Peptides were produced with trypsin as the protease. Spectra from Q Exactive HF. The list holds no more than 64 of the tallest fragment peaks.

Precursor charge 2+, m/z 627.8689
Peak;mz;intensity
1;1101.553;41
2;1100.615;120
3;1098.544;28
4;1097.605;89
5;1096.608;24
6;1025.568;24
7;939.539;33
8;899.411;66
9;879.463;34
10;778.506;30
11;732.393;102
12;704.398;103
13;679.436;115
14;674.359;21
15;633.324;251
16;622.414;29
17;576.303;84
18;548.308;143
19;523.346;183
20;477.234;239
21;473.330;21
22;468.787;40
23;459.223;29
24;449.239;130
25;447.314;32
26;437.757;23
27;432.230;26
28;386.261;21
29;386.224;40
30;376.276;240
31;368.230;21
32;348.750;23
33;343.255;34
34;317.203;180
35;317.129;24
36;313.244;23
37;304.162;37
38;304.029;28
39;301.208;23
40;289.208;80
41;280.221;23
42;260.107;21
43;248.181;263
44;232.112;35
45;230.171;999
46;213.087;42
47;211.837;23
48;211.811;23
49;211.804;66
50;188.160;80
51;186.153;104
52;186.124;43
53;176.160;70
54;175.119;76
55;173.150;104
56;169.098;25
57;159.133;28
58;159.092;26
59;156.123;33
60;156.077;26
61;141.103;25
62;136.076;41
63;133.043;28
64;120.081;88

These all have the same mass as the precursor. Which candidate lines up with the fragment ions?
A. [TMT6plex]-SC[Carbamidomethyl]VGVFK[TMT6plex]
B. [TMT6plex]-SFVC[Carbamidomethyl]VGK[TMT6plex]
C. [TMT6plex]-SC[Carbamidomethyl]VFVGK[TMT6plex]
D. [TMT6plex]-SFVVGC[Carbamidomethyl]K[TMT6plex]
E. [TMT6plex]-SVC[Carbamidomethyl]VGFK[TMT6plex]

A, which is [TMT6plex]-SC[Carbamidomethyl]VGVFK[TMT6plex].

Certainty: near certain
Labelled peaks:
  120.081 immonium F
  133.043 immonium C(cam)
  230.171 intact tag
  289.208 a1
  317.129 C[Carbamidomethyl]VG internal
  317.203 b1
  376.276 y1
  449.239 a2
  459.223 b2-H2O
  477.234 b2
  523.346 y2
  548.308 a3
  576.303 b3
  622.414 y3
  633.324 b4
  679.436 y4
  704.398 a5
  732.393 b5
  778.506 y5
  879.463 b6